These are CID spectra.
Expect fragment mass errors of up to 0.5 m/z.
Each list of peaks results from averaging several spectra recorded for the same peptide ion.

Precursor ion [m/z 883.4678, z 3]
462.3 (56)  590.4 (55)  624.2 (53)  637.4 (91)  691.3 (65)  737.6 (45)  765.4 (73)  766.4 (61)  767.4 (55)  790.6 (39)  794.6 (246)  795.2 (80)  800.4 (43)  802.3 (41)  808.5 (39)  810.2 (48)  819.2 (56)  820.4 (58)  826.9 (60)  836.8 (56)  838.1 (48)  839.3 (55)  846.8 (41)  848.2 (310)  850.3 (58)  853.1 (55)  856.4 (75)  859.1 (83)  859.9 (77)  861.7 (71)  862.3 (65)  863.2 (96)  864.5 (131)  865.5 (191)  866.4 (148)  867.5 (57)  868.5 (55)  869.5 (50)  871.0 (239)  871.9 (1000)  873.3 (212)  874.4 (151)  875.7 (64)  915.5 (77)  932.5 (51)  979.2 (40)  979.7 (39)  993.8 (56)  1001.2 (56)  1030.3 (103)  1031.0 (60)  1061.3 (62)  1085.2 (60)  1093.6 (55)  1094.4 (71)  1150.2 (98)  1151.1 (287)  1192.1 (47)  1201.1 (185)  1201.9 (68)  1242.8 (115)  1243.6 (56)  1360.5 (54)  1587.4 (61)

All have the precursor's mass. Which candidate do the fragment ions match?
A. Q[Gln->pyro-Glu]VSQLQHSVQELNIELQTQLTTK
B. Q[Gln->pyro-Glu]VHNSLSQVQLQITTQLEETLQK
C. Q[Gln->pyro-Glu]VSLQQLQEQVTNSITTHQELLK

Candidate A, Q[Gln->pyro-Glu]VSQLQHSVQELNIELQTQLTTK. b and y ions matched in the spectrum: 19 for A, 5 for B and 3 for C.

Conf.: confident
Annotated peaks:
794.6 → b14^2
873.3 → b8-H2O
1201.1 → b21^2
874.4 → b8-H2O 13C
1242.8 → b22-H2O^2
1030.3 → b18^2
859.1 → b15^2
691.3 → y6
462.3 → y4
590.4 → y5
932.5 → y8
979.7 → b17^2